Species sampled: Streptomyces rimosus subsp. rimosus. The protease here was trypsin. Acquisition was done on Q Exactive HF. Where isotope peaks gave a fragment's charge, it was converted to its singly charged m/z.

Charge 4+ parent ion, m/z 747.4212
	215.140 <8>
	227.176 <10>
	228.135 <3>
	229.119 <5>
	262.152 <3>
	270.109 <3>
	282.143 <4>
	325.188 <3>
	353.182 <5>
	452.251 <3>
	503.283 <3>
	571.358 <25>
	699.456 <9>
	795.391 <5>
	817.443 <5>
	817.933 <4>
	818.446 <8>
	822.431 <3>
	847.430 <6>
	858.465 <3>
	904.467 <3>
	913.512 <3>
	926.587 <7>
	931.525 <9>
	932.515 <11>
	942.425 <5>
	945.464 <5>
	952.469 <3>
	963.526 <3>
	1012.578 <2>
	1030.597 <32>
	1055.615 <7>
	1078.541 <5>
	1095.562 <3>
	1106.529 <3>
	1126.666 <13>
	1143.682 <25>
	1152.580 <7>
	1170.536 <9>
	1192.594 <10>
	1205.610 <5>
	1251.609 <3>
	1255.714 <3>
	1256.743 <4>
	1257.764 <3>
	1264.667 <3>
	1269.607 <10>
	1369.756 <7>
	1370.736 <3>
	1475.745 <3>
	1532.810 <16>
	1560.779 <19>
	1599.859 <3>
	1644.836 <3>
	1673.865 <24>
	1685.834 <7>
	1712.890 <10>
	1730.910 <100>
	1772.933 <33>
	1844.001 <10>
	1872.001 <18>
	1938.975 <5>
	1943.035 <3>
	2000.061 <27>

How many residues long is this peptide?
Residue count: 27.

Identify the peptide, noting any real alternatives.
KYGPLGTTLVIIPTYNEAENIKPIVSR
Confidence: confident, 99%

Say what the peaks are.
215.140  internal-TL
227.176  internal-II
228.135  internal-NI
262.152  y2
325.188  internal-GPLG
571.358  y5
699.456  y6
817.443  y14(2+)
818.446  b8
913.512  b9-H2O
926.587  y8
931.525  b9
1012.578  b10-H2O
1030.597  b10
1055.615  y9
1126.666  y10
1143.682  b11
1255.714  y11
1369.756  y12
1532.810  y13
1712.890  y15-H2O
1730.910  y15
1844.001  y16